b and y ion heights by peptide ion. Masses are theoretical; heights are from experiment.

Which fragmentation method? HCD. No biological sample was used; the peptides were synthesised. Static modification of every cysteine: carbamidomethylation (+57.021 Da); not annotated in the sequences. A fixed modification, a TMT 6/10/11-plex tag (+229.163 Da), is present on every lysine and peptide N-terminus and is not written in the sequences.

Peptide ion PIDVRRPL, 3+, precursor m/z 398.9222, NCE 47
132.102 10 y(1)
229.155 999 y(2)
271.182 180 y(4)^2
320.716 699 y(5)^2
327.223 160 b(1)
378.230 180 y(6)^2
385.256 440 y(3)
405.755 50 b(5)^2
440.307 400 b(2)
555.334 669 b(3)
640.425 30 y(5)
654.402 40 b(4)
755.452 20 y(6)

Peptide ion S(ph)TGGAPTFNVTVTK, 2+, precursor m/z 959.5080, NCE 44
376.276 999 y(1)
397.169 240 b(1)
477.323 979 y(2)
498.216 20 b(2)
555.238 60 b(3)
576.392 290 y(3)
612.259 190 b(4)
677.440 400 y(4)
683.296 240 b(5)
776.508 100 y(5)
890.551 80 y(6)
1037.619 40 y(7)
1235.720 40 y(9)

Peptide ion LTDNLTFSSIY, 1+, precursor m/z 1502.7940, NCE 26
343.254 80 b(1)
444.302 60 b(2)
559.329 539 b(3)
673.372 210 b(4)
786.456 579 b(5)
887.504 629 b(6)
1034.572 699 b(7)
1121.604 629 b(8)
1208.636 699 b(9)
1321.720 999 b(10)

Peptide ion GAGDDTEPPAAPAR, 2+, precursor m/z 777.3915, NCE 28
175.119 100 y(1)
287.192 40 b(1)
343.209 90 y(3)
358.229 60 b(2)
414.246 50 y(4)
415.250 40 b(3)
530.277 360 b(4)
582.336 20 y(6)
645.304 500 b(5)
679.389 999 y(7)
746.352 70 b(6)
808.431 30 y(8)
875.394 739 b(7)
909.479 310 y(9)
972.447 20 b(8)
1024.506 150 y(10)
1139.533 10 y(11)
1140.537 30 b(10)
1196.554 30 y(12)
1211.574 60 b(11)
1379.664 10 b(13)

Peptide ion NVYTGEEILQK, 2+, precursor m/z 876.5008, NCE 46
344.213 999 b(1)
376.276 190 y(1)
443.282 390 b(2)
504.334 110 y(2)
606.345 170 b(3)
617.418 70 y(3)
707.393 70 b(4)
730.502 20 y(4)
764.414 70 b(5)
893.457 130 b(6)
1022.499 90 b(7)
1135.583 10 b(8)

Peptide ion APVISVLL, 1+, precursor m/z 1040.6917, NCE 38
245.186 30 y(2)
301.207 999 b(1)
398.260 270 b(2)
497.328 669 b(3)
610.413 390 b(4)
697.445 500 b(5)
796.513 130 b(6)
909.597 40 b(7)

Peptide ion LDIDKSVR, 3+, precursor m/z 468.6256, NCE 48
175.119 969 y(1)
274.187 90 y(2)
343.254 220 b(1)
359.742 260 y(4)^2
361.219 120 y(3)
417.256 30 y(5)^2
458.281 999 b(2)
473.798 110 y(6)^2
522.329 80 b(5)^2
531.311 30 y(7)^2
565.845 30 b(6)^2
571.365 130 b(3)
615.379 40 b(7)^2
686.392 360 b(4)
718.477 20 y(4)
833.504 20 y(5)

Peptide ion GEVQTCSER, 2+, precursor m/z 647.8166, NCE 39
175.119 999 y(1)
287.192 170 b(1)
304.162 110 y(2)
391.194 70 y(3)
416.234 699 b(2)
515.303 589 b(3)
551.224 120 y(4)
643.361 709 b(4)
652.272 140 y(5)
744.409 340 b(5)
780.331 200 y(6)
879.399 390 y(7)
904.440 260 b(6)
991.472 110 b(7)
1008.441 110 y(8)
1120.514 420 b(8)